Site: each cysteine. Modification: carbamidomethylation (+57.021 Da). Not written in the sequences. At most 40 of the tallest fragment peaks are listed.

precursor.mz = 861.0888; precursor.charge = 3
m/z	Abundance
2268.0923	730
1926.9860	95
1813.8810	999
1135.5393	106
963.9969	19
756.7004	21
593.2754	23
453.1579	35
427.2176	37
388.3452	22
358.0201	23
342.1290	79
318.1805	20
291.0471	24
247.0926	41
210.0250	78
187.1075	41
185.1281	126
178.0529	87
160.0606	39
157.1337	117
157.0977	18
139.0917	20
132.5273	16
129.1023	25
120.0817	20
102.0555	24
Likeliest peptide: ALEPEDLPQAAEQDEMRLELQR [60%]
Observed mass: 2580.245 Da
Ion assignments: immonium E 102.0555 | a_2 157.1337 | b_2 185.1281 | internal PED 342.1290 | y_19^3 756.7004 | y_16^2 963.9969 | y_15 1813.8810 | y_16 1926.9860 | y_19 2268.0923

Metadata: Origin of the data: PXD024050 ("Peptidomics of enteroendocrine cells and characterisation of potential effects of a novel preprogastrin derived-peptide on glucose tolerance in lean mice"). Origin (species): Mus musculus. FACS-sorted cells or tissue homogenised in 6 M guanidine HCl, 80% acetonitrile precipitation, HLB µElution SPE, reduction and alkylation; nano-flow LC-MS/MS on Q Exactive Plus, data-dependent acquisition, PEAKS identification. Proteolytic digestion was not part of the sample preparation.